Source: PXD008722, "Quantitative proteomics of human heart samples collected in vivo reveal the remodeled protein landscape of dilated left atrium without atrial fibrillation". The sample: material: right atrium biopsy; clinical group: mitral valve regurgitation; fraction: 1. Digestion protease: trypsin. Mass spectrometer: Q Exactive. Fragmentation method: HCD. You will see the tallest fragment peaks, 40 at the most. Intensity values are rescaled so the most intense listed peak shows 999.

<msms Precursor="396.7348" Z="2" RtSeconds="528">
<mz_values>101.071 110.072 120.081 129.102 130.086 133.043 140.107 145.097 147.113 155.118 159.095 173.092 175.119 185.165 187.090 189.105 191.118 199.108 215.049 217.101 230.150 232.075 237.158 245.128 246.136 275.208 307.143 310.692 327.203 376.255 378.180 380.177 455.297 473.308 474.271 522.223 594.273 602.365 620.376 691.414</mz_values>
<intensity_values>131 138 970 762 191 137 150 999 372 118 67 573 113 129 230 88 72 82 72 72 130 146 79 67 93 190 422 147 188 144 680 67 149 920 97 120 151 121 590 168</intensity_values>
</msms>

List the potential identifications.
TAFPTKK [almost certain, 99%]

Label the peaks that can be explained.
y1 147.11 | y2 275.21 | y3 376.26 | y4 473.31 | y4^2 237.16 | y5 620.38 | y5^2 310.69 | y6 691.41 | b2 173.09 | y1-H2O 129.10 | y1-NH3 130.09 | y4-H2O 455.30 | y5-H2O 602.37 | a2 145.10 | int(PT) 199.11 | int(TK) 230.15 | int(FP) 245.13 | int(PTK) 327.20 | int(FPTK) 474.27 | F immonium 120.08

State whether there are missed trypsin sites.
After K6; 1 in total.